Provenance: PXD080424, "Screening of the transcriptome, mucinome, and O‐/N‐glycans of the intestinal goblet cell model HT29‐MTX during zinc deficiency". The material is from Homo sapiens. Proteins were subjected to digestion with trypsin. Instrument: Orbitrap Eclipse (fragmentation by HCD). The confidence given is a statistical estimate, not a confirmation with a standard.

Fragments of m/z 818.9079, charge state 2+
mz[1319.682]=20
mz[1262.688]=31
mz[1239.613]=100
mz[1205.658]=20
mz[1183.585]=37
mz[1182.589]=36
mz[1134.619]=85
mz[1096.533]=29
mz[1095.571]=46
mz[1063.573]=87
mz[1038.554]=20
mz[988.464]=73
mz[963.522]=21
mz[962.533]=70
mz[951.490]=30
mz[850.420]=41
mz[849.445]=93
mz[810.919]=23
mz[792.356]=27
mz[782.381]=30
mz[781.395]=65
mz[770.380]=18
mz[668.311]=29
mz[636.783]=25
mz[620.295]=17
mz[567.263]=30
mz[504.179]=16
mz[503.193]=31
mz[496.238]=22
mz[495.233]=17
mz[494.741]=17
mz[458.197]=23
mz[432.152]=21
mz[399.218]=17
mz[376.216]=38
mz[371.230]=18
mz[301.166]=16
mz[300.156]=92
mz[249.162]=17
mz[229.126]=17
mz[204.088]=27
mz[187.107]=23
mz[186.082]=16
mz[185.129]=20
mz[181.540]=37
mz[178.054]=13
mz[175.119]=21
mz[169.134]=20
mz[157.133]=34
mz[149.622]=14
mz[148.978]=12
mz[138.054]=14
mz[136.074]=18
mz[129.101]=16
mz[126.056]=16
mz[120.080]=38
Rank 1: ADMGGAATICSAIVSAAK (highly likely, 90%)
Modified residues: none | Calculated monoisotopic mass: 1635.7960 Da | Precursor mass error: +3.2 ppm | Bonds covered: 8 of 17 | Species: Homo sapiens | Neutral mass: 1635.801 Da | Order not shown by the fragments: A1-M3, C10-V14, S15-K18
Interpreted peaks:
376.216	y4
849.445	y9
962.533	y10
1063.573	y11
1134.619	y12
1205.658	y13
1262.688	y14
1319.682	y15
432.152	b5
503.193	b6
129.101	y1-H2O
371.230	int SAIV